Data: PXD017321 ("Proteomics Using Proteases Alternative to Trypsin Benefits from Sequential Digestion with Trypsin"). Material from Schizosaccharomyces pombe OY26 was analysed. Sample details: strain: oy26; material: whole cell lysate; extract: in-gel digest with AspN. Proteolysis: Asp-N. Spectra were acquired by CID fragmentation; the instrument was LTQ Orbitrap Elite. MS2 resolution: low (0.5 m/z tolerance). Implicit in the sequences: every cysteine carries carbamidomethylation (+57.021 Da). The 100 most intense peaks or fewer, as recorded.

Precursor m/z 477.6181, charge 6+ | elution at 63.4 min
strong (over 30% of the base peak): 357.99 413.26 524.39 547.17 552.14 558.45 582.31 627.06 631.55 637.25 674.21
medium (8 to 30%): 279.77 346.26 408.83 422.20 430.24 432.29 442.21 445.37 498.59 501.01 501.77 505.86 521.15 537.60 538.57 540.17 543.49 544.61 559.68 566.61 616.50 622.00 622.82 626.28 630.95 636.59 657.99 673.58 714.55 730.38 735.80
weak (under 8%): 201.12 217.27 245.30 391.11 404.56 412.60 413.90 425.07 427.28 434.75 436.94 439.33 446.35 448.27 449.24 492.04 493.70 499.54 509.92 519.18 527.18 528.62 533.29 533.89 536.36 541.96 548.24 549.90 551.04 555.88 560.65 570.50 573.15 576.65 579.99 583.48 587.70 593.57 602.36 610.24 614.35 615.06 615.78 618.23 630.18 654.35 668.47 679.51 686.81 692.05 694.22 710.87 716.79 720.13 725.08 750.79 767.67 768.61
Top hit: MLIPKENRKAIHQALFQQGVLVAKK
Confidence: 99%
Could also be: none
Error: +0.6 ppm
Share of listed intensity explained: 21%
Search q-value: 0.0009
Explained peaks: 346.26 y3, 445.37 y4, 558.45 y5, 279.77 y5(2+), 714.55 y7, 627.06 y17(3+), 245.30 b2, 544.61 b14(3+), 582.31 b15(3+), 357.99 y7(2+) or b3, 446.35 y4 M+1